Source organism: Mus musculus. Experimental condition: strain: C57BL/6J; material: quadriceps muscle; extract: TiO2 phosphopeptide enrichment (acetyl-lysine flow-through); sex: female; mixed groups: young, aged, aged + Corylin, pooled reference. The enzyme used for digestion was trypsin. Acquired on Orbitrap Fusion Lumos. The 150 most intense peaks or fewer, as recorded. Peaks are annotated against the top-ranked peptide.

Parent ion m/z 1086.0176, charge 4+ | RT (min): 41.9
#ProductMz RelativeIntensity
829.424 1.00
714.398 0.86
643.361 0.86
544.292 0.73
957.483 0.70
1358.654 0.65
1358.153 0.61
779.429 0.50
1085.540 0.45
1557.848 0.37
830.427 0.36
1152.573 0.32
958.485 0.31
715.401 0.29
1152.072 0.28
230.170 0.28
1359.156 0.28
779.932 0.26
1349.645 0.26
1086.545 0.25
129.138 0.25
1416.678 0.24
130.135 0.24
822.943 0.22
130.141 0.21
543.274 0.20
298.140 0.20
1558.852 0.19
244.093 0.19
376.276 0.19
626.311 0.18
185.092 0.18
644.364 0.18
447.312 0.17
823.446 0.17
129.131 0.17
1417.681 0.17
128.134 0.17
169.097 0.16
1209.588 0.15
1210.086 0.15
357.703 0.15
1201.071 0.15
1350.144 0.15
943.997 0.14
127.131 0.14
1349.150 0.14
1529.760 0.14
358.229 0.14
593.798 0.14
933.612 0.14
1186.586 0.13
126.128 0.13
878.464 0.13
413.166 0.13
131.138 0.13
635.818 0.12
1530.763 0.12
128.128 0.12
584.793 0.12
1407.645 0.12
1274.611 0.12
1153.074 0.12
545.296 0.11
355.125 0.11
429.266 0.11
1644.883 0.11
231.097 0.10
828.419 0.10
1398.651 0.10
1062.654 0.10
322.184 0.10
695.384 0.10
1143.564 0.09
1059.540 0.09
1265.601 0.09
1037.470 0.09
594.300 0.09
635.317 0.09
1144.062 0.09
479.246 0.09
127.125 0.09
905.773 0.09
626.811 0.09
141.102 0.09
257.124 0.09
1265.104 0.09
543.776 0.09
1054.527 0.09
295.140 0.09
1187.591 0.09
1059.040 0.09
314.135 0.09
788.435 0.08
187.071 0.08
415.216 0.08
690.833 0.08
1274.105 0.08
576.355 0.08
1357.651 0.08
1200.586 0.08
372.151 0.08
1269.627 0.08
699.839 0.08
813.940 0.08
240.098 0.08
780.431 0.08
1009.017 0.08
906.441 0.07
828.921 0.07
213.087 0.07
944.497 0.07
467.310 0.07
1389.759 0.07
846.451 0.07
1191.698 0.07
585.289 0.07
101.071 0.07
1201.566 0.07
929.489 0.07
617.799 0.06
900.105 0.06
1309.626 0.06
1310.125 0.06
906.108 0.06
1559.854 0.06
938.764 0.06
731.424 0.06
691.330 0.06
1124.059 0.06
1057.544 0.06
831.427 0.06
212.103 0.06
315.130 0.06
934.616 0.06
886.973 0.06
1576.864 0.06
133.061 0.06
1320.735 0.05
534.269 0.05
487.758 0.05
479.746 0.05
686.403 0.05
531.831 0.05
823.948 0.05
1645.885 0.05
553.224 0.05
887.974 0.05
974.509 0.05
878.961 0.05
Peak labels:
y1 +K(tmt): 376.28
y2 +A: 447.31
y3 +E: 576.36
y4 +K(tmt): 933.61
y4^2: 467.31
y5 +E: 1062.65
y5^2: 531.83
y6 +E: 1191.70
y7 +E: 1320.74
y10^2 +PAS(ph): 828.42
y17^2: 1201.07
b1 +(tmt)-Q: 358.23
b2 +A: 429.27
b3 +D: 544.29
b4 +V: 643.36
b5 +A: 714.40
b6 +D: 829.42
b7 +Q: 957.48
b9 +QT: 1186.59
b11 +TE: 1416.68
b12 +L: 1529.76
y8-H3PO4: 1389.76
y8-H3PO4^2: 695.38
y10-H3PO4: 1557.85
y10-H3PO4^2: 779.43
y11-H3PO4: 1644.88
y11-H3PO4^2: 822.94
y12-H3PO4^2: 886.97
y13-H3PO4^2: 944.00
y15-H3PO4^2: 1059.04
y17-H3PO4^2: 1152.07
y21-H3PO4^2: 1357.65
b10-H2O: 1269.63
a5: 686.40
a7: 929.49
int. PA-CO: 141.10
int. PA: 169.10
int. SP: 185.09
int. AD: 187.07
int. TE-H2O: 213.09
int. TE: 231.10
int. DQ: 244.09
int. QQ: 257.12
int. PAE: 298.14
int. ADQ: 315.13
int. DQQ: 372.15
Imm-Q: 101.07
intact tag: 230.17
reporter: 126.13
reporter: 127.13
reporter: 127.13
reporter: 128.13
reporter: 128.13
reporter: 129.13
reporter: 129.14
reporter: 130.14
reporter: 130.14
reporter: 131.14
b3 13C: 545.30
b4 13C: 644.36
b5 13C: 715.40
y10-H3PO4^2 13C: 779.93
y10-H3PO4^2 13C2: 780.43
y11-H3PO4^2 13C: 823.45
y11-H3PO4^2 13C2: 823.95
y10^2 13C: 828.92
b6 13C: 830.43
b6 13C2: 831.43
y4 13C: 934.62
y13-H3PO4^2 13C: 944.50
b7 13C: 958.49
y15-H3PO4^2 13C: 1059.54
y17-H3PO4^2 13C: 1152.57
y17-H3PO4^2 13C2: 1153.07
b9 13C: 1187.59
y17^2 13C: 1201.57
b11 13C: 1417.68
b12 13C: 1530.76
y10-H3PO4 13C: 1558.85
y10-H3PO4 13C2: 1559.85
y11-H3PO4 13C: 1645.89
Call: (tmt)-QADVADQQTTELPAENGETENQSPAS(ph)EEEK(tmt)EAK(tmt)
How sure: 0.99
Next best: none found
Molecular formula: C168[13C]12H290N44[15N]3O74P | Mass error: -0.3 ppm | Bonds covered: 19 of 32 | Taxon: Mus musculus | Precursor neutral mass: 4340.041 Da